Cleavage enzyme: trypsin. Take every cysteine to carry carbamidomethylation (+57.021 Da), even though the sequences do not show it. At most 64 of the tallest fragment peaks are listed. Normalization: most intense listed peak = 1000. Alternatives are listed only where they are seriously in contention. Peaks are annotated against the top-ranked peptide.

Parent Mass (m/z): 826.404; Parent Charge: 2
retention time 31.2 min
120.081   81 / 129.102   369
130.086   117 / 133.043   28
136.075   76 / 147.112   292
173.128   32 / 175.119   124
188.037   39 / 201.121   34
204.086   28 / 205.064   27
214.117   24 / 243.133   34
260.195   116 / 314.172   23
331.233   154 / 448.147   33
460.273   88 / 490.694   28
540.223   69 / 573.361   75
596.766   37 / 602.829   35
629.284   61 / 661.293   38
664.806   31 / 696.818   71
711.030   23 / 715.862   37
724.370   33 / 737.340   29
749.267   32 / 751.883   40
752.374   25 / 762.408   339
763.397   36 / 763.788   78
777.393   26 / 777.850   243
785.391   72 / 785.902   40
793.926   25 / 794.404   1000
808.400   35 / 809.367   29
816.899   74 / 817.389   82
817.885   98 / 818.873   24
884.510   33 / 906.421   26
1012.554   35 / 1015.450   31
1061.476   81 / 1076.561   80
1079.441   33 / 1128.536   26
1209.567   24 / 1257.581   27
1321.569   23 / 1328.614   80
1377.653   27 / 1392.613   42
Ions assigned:
147.112,y1
260.195,y2
331.233,y3
460.273,y4
573.361,y5
1076.561,y9
602.829,y10 2+
724.370,y12 2+
205.064,b2
448.147,b4
490.694,b8 2+
1079.441,b9
540.223,b9 2+
596.766,b10 2+
1321.569,b11
661.293,b11 2+
1392.613,b12
696.818,b12 2+
129.102,y1-H2O
130.086,y1-NH3
884.510,y8-CH4SO
715.862,y12-NH3 2+
1015.450,b9-CH4SO
1128.536,b10-CH4SO
1328.614,b12-CH4SO
794.404,precursor-CH4SO 2+
817.389,precursor-H2O 2+
817.885,precursor-NH3 2+
314.172,internal LEA
What it could be:
1) GM[+15.9949]QDKQM[+15.9949]EVLEAIK (confident)
Calculated monoisotopic mass: 1650.7957 Da | Explained intensity: 62% | Cleavages seen: 9 of 13 | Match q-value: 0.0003 | Neutral mass: 1650.793 Da